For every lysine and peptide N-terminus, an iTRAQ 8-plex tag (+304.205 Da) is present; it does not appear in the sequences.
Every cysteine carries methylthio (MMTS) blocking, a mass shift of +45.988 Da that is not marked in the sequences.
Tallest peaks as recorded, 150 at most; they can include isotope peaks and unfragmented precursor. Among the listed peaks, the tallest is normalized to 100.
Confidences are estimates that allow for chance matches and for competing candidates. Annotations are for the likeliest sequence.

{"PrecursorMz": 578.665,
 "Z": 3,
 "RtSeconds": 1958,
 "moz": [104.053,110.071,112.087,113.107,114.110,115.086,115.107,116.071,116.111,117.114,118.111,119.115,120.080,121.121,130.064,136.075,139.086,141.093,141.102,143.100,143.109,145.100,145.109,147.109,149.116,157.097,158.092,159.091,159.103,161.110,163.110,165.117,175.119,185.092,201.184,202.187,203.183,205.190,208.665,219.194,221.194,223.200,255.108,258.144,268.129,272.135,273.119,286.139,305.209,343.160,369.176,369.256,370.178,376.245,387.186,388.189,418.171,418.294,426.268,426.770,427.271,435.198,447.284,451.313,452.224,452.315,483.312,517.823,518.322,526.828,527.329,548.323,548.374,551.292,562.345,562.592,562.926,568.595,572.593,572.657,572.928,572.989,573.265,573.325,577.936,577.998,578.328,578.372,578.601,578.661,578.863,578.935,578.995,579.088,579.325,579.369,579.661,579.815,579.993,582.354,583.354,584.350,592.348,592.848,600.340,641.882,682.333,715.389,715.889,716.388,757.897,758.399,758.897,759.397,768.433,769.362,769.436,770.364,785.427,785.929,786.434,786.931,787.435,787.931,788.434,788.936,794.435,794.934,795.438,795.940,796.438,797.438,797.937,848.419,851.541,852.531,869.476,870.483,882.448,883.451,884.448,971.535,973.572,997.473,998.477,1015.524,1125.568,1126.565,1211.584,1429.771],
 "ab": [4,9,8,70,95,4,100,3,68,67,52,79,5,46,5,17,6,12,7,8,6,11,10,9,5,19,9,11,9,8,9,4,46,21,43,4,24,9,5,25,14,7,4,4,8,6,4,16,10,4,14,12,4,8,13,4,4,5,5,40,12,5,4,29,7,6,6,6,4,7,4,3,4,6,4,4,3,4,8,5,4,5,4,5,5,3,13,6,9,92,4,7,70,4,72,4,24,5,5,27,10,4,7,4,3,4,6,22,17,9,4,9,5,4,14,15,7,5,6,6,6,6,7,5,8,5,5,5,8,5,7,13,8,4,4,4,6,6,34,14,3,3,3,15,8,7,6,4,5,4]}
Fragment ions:
175.119 → y1 +R
452.224 → y3 +YN
551.292 → y4 +V
682.333 → y5 +M
769.362 → y6 +S
882.448 → y7 +L
997.473 → y8 +N[Deamidated]
369.256 → b1^2 +K
852.531 → b2 +N[Deamidated]
426.770 → b2^2
483.312 → b3^2 +L
526.828 → b4^2 +S
592.348 → b5^2 +M
641.882 → b6^2 +V
158.092 → y1-NH3
272.135 → y2-NH3
435.198 → y3-NH3
517.823 → b4-H2O^2
572.657 → precursor-H2O^3
578.661 → precursor^3
104.053 → immonium M
112.087 → immonium R-NH3
136.075 → immonium Y
305.209 → intact tag
113.107 → tag reporter
114.110 → tag reporter
115.107 → tag reporter
116.111 → tag reporter
117.114 → tag reporter
118.111 → tag reporter
119.115 → tag reporter
121.121 → tag reporter
427.271 → b2^2 isotope
518.322 → b4-H2O^2 isotope
527.329 → b4^2 isotope
572.989 → precursor-H2O^3 isotope
573.325 → precursor-H2O^3 2nd isotope
578.995 → precursor^3 isotope
579.325 → precursor^3 2nd isotope
579.661 → precursor^3 3rd isotope
592.848 → b5^2 isotope
770.364 → y6 isotope
883.451 → y7 isotope
884.448 → y7 2nd isotope
998.477 → y8 isotope
Candidate: KN[Deamidated]LSMVYNR
Confidence: 99%
Modified residues: deamidation on N2
Calculated mass: 1732.9755 Da
Bonds covered: 7 of 8
Residues the ladder does not order: Y7-N8

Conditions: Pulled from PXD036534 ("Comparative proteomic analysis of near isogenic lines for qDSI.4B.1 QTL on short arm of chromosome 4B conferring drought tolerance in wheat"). Derived from Triticum aestivum. The enzyme used for digestion was trypsin. Measured on Q Exactive HF.